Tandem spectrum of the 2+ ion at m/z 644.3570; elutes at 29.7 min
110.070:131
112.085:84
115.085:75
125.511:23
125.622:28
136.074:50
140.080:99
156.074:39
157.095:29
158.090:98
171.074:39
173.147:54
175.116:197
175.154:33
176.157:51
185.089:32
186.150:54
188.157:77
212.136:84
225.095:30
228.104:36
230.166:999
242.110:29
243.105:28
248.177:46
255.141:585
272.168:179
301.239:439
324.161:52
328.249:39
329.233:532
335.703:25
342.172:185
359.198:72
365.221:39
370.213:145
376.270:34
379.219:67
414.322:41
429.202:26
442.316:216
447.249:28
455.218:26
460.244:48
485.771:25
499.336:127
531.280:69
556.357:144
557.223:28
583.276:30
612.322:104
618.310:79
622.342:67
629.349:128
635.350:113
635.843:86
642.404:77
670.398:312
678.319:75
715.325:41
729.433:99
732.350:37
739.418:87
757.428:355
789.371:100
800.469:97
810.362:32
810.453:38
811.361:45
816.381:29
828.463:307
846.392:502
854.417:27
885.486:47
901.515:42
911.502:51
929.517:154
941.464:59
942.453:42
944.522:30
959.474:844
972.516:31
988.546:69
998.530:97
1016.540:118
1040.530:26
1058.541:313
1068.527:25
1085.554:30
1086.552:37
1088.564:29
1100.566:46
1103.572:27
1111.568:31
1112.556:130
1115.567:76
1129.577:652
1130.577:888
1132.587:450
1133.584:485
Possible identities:
1. [TMT6plex]-VLGGNSATSPR: 0.99
Precursor error: -11.7 ppm; Share of listed intensity explained: 59%; Cleavages seen: 10 of 10; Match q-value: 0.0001; Protein's organism: Mus musculus; Measured neutral mass: 1286.699 Da; Residues the ladder does not order: none
Peak assignments: 112.085 (imm R-NH3); 157.095 (internal-SP-CO); 158.090 (y1-NH3); 175.116 (y1); 185.089 (internal-SP); 230.166 (intact tag); 255.141 (y2-NH3); 272.168 (y2); 301.239 (a1); 329.233 (b1); 342.172 (y3-NH3); 359.198 (y3); 414.322 (a2); 442.316 (b2); 460.244 (y4); 499.336 (b3); 531.280 (y5); 556.357 (b4); 618.310 (y6); 635.350 (parent-H2O++); 635.843 (parent-NH3++); 642.404 (a5); 670.398 (b5); 715.325 (y7-NH3); 729.433 (a6); 732.350 (y7); 739.418 (b6-H2O); 757.428 (b6); 789.371 (y8); 800.469 (a7); 810.453 (b7-H2O); 828.463 (b7); 846.392 (y9); 901.515 (a8); 911.502 (b8-H2O); 929.517 (b8); 941.464 (y10-H2O); 942.453 (y10-NH3); 959.474 (y10); 988.546 (a9); 998.530 (b9-H2O); 1016.540 (b9)

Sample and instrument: organism=Mus musculus. Sample conditions: run type: fraction series; material: striatum; mixed conditions: vehicle + L-dopa and sitagliptin + L-dopa; fraction: fraction 01. Enzyme used for proteolysis: trypsin. Spectra were acquired by HCD fragmentation; the instrument was Orbitrap Exploris 240.